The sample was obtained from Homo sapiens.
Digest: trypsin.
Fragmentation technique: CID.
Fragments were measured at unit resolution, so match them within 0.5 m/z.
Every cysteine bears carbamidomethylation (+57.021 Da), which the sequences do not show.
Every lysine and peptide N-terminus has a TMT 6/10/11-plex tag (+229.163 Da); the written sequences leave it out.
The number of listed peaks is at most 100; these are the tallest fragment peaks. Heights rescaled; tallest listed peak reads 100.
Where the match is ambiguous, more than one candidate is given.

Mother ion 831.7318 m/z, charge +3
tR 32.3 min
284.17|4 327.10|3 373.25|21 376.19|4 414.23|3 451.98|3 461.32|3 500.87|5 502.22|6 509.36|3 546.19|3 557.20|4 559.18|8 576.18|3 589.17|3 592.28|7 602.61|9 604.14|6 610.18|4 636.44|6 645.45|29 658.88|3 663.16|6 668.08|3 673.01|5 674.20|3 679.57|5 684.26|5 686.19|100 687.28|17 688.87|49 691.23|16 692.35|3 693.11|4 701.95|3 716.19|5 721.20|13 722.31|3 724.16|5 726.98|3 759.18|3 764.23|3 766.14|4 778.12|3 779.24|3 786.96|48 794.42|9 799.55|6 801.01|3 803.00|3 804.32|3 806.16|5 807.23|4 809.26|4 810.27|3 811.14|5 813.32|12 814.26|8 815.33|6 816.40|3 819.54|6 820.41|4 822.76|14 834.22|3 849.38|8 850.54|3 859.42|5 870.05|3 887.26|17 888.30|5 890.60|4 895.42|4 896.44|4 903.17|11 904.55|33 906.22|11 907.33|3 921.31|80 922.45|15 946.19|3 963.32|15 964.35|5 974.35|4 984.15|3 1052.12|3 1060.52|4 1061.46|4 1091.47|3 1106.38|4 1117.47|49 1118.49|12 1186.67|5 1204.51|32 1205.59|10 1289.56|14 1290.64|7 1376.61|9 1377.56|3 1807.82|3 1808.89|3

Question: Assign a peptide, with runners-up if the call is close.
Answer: SCDELSPVSPTQGGYPSEPTR
Confidence: very high

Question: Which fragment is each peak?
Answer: 373.25 [y3] | 502.22 [y4] | 589.17 [y5] | 686.19 [y6] | 849.38 [y7] | 906.22 [y8] | 963.32 [y9] | 1091.47 [y10] | 546.19 [y10^2] | 1289.56 [y12] | 645.45 [y12^2] | 1376.61 [y13] | 688.87 [y13^2] | 786.96 [y15^2] | 887.26 [y17^2] | 592.28 [b3] | 721.20 [b4] | 834.22 [b5] | 921.31 [b6] | 1117.47 [b8] | 559.18 [b8^2] | 1204.51 [b9] | 701.95 [b11^2] | 794.42 [b13^2] | 822.76 [b14^2] | 1807.82 [b15] | 904.55 [b15^2] | 687.28 [y6 M+1] | 722.31 [b4 M+1] | 850.54 [y7 M+1] | 907.33 [y8 M+1] | 922.45 [b6 M+1] | 964.35 [y9 M+1] | 1118.49 [b8 M+1] | 1205.59 [b9 M+1] | 1290.64 [y12 M+1] | 1377.56 [y13 M+1] | 1808.89 [b15 M+1]

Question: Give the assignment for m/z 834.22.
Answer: m/z 834.22 is b5: the first 5 residues (SCDEL), charge 1+.

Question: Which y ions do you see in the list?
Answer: y3, y4, y5, y6, y7, y8, y9, y10, y12, y13, y15 and y17.

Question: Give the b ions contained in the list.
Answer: b3, b4, b5, b6, b8, b9, b11, b13, b14 and b15.